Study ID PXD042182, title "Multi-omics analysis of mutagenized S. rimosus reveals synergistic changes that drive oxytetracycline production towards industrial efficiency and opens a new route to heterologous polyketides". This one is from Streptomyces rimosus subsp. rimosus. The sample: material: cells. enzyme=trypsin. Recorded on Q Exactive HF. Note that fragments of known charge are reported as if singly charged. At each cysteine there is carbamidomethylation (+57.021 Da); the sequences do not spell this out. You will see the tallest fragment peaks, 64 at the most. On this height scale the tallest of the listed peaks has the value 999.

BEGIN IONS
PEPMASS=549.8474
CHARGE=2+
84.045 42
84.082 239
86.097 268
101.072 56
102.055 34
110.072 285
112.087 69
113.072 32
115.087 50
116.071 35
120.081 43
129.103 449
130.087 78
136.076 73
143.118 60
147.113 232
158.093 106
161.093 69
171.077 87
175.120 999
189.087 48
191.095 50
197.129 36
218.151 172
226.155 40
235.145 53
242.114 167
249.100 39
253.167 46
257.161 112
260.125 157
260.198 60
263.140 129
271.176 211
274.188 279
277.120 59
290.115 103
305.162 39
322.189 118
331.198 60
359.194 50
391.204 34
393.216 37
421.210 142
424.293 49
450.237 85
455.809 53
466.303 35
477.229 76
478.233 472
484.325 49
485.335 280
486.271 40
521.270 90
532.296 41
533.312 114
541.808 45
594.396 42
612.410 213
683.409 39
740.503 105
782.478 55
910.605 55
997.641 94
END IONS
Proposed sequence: TSAVKPVVVAK [99%]
Modifications: none | Precursor error: -0.5 ppm | Matched intensity: 34% | Species: Streptomyces rimosus | Precursor neutral mass: 1097.680 Da | Residues the ladder does not order: P6-V7
Identified fragments: 84.082 (imm. K-NH3); 129.103 (y1-H2O); 130.087 (y1-NH3); 147.113 (y1); 161.093 (a2); 171.077 (b2-H2O); 189.087 (b2); 218.151 (y2); 235.145 (b5-H2O++); 242.114 (b3-H2O); 260.125 (b3); 331.198 (a4); 359.194 (b4); 424.293 (int. VKPV); 455.809 (y9++); 466.303 (int. PVVVA); 612.410 (y6); 683.409 (b7); 740.503 (y7); 782.478 (b8); 910.605 (y9); 997.641 (y10)